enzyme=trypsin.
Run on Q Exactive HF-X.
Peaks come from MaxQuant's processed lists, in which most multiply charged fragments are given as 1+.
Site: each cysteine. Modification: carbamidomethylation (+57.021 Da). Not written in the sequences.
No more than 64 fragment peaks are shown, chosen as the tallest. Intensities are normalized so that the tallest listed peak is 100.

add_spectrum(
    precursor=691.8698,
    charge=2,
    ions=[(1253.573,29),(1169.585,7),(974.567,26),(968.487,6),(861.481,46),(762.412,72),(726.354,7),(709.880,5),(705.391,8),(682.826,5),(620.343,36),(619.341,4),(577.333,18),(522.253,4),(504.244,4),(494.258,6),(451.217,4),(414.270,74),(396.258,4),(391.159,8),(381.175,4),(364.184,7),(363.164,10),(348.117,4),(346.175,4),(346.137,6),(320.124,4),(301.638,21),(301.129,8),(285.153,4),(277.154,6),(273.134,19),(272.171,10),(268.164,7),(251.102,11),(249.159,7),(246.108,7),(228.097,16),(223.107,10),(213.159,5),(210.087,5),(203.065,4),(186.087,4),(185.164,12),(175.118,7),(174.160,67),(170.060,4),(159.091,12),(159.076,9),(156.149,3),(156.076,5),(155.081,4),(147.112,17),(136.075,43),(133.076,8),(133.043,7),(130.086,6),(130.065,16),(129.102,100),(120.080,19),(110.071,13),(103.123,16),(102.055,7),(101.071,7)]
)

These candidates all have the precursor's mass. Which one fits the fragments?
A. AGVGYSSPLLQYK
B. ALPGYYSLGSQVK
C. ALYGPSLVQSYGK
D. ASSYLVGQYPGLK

Option: D; peptide: ASSYLVGQYPGLK. Matches (b and y ions) = 2 for A, 1 for B, 1 for C and 10 for D.

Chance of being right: 0.99
Marked peaks: imm Q 101.071, y1-H2O 129.102, y1-NH3 130.086, imm Y 136.075, y1 147.112, b2 159.076, b3-H2O 228.097, b3 246.108, PGL internal 268.164, VGQ internal 285.153, SYL-H2O internal 346.175, SYL internal 364.184, b4-H2O 391.159, y4-H2O 396.258, y4 414.270, SSYL internal 451.217, a5 494.258, b5-H2O 504.244, b5 522.253, y5 577.333, y6 705.391, y7 762.412, y8 861.481, y9 974.567